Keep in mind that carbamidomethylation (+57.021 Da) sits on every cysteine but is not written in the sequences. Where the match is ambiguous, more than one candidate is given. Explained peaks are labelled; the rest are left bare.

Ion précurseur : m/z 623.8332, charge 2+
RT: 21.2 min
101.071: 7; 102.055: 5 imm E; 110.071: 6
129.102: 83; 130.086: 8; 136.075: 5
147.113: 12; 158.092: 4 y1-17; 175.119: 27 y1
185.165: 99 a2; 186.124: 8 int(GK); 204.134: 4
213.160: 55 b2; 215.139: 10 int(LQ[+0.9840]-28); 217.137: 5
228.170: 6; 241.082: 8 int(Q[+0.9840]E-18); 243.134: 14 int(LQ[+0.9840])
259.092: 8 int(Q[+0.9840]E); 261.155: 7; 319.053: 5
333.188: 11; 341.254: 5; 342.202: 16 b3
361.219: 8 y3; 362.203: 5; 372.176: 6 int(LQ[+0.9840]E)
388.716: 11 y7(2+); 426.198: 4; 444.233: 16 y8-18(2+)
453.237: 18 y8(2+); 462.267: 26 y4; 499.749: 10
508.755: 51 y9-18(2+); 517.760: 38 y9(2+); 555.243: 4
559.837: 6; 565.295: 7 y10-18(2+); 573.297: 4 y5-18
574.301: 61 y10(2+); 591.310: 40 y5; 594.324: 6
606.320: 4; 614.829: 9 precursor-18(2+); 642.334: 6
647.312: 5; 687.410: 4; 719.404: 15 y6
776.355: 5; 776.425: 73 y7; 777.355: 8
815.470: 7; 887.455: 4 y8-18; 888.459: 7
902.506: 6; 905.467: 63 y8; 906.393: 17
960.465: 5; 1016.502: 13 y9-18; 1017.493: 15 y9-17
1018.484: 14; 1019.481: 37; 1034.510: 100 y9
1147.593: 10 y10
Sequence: VLQ[+0.9840]EGKETSVR
Probability: 99%
Elemental formula: C52H91N15O20 | Calculated mass: 1245.6565 Da | Intensity explained: 72% | Bond coverage: 9 of 10 | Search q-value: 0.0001 | Observed mass: 1245.652 Da

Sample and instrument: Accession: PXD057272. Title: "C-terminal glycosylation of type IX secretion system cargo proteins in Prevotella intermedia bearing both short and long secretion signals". The sample analysed here came from Prevotella intermedia ATCC 25611 = DSM 20706. Sample conditions: strain: ATCC 25611; medium: brain-heart infusion and tryptic soy broth with hemin, vitamin K and cysteine; time: 24 h growth. Digestion enzyme: trypsin. The data come from Orbitrap Fusion Lumos.